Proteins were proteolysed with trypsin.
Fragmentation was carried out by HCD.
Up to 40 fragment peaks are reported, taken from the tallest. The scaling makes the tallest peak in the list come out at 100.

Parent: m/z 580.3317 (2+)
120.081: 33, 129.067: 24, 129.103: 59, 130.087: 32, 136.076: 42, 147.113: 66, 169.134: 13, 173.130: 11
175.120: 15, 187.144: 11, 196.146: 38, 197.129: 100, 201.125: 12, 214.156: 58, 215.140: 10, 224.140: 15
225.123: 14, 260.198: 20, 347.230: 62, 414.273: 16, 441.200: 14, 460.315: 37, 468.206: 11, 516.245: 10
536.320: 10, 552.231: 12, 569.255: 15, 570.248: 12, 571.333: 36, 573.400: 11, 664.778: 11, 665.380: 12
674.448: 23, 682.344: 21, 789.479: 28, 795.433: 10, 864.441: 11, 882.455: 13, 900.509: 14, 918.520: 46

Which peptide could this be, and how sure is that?
* QIEDTIISLK | almost certain

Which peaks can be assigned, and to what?
197.129 int(TI-H2O)
147.113 y(1)
347.230 y(3)
129.103 y(1)-H2O
214.156 a(2)
918.520 y(8)
460.315 y(4)
571.333 parent-H2O++
130.087 y(1)-NH3
789.479 y(7)
674.448 y(6)
682.344 b(6)-H2O
260.198 y(2)
224.140 b(2)-H2O
569.255 b(5)-H2O
225.123 b(2)-NH3
900.509 y(8)-H2O
882.455 b(8)-H2O
570.248 b(5)-NH3
201.125 int(IS)
173.130 int(IS-CO)
187.144 int(TI-CO)
573.400 y(5)
468.206 b(4)-H2O
795.433 b(7)-H2O
215.140 int(TI)

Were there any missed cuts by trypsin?
None.

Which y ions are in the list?
y1, y2, y3, y4, y5, y6, y7 and y8.

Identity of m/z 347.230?
m/z 347.230 is assigned as y(3), that is, the last 3 residues (SLK), charge 1+.